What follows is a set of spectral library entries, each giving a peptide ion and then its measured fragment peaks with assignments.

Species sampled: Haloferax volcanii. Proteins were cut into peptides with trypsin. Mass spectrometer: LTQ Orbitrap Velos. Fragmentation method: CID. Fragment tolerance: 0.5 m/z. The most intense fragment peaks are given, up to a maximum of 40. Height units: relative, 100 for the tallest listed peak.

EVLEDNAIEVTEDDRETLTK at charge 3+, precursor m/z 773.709
925.2[100] = y16++
989.7[73] = y17++
1046.3[58] = y18++
697.9[52] = y18+++
756.4[31]
867.7[24] = y15++
755.5[20]
761.8[20]
980.8[17]
718.7[15] = y12++
990.5[13]
691.8[13]
810.7[12] = y14++
926.0[12]
753.4[12] = b7-H2O
1047.0[10]
1086.8[9] = y19-H2O++ or b19++
746.4[9]
557.3[8]
762.6[8]
751.7[7]
604.5[7] = y10++
729.2[7]
653.9[6] = y11++
747.5[6]
868.5[6]
757.5[5]
754.4[5]
972.2[5]
709.4[5]
714.2[5]
981.6[5]
733.8[5]
741.6[5]
759.2[5]
742.6[5]
745.4[5]
654.6[5]
743.5[5]
686.2[4]
Conf.: very strong